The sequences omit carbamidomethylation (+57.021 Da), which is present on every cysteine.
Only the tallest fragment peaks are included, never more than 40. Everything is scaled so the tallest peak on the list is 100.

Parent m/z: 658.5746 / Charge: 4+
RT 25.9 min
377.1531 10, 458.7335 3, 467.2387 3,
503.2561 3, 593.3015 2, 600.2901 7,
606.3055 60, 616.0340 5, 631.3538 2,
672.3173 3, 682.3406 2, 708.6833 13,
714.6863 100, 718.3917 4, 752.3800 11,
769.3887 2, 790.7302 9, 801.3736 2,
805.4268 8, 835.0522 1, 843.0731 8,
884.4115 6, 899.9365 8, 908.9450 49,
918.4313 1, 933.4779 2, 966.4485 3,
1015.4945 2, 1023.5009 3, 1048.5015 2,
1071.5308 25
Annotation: 503.2561 = y4, 631.3538 = y5, 718.3917 = y6, 805.4268 = y7, 933.4779 = y8, 467.2387 = y8^2, 1048.5015 = y9, 908.9450 = y15^2, 606.3055 = y15^3, 966.4485 = y16^2, 682.3406 = y17^3, 1071.5308 = y18^2, 714.6863 = y18^3, 752.3800 = y19^3, 790.7302 = y20^3, 458.7335 = y8-17^2, 899.9365 = y15-18^2, 769.3887 = PRKEEE internal
First choice: NFDIPIDPRKEEEDQSSKDNVR - 99%
Modified residues: none
Monoisotopic mass: 2630.2572 Da
Matched intensity: 82%
Cleavages seen: 12 of 21
Order taken from the database: N1-F2, P8-E13, D19-R22

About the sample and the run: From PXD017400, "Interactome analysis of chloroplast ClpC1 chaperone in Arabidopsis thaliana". Organism: Arabidopsis thaliana. Sample details: material: rosette leaf, StrepTactin affinity eluate. Enzymatic digestion was performed using trypsin. Instrument of acquisition: Q Exactive.